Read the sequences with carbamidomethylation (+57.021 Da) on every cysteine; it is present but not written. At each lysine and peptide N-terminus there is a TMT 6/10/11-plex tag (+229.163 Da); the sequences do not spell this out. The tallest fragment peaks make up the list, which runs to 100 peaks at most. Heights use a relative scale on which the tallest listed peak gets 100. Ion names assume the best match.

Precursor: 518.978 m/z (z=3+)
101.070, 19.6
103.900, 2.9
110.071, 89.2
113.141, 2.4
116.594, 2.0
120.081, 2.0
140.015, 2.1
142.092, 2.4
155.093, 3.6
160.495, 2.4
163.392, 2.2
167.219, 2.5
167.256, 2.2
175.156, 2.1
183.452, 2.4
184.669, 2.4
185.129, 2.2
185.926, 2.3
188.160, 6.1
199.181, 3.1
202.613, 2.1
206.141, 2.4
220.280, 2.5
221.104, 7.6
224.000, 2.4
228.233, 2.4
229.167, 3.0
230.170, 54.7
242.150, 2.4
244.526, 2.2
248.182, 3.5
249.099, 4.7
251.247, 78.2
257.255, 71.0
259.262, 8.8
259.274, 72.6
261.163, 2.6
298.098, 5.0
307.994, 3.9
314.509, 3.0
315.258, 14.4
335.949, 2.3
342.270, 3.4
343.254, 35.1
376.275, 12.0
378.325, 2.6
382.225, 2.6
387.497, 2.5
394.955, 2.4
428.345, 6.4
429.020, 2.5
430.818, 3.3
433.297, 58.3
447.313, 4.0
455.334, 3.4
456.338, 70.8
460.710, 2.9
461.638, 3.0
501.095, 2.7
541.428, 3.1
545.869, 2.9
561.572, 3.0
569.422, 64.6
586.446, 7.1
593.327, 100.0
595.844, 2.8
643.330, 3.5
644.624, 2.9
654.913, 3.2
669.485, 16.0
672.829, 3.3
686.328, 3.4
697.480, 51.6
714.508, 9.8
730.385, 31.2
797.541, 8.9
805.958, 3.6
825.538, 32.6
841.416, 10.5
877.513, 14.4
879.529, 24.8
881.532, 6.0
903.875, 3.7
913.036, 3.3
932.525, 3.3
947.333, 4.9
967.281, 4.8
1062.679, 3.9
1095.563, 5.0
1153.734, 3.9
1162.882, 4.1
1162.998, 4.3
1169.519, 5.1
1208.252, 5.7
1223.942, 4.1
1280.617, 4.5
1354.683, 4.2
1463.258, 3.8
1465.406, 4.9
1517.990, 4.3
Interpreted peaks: {"imm. Q": 101.070, "imm. H": 110.071, "intact tag": 230.170, "int. LQ": 242.150, "int. HC": 298.098, "a1": 315.258, "b1": 343.254, "y1": 376.275, "a2": 428.345, "y2": 433.297, "b2": 456.338, "a3": 541.428, "b3": 569.422, "y3": 593.327, "a4": 669.485, "b4": 697.480, "y4": 730.385, "a5": 797.541, "b5": 825.538, "y5-17": 841.416}
Proposed peptide: IILQQHCGK
Certainty: almost certain, 99%
Bond coverage: 8 of 8
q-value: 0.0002
Measured neutral mass: 1553.912 Da

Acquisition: The sample material stems from Mytilus galloprovincialis. Protease used: trypsin. Spectra were acquired on LTQ Orbitrap Elite.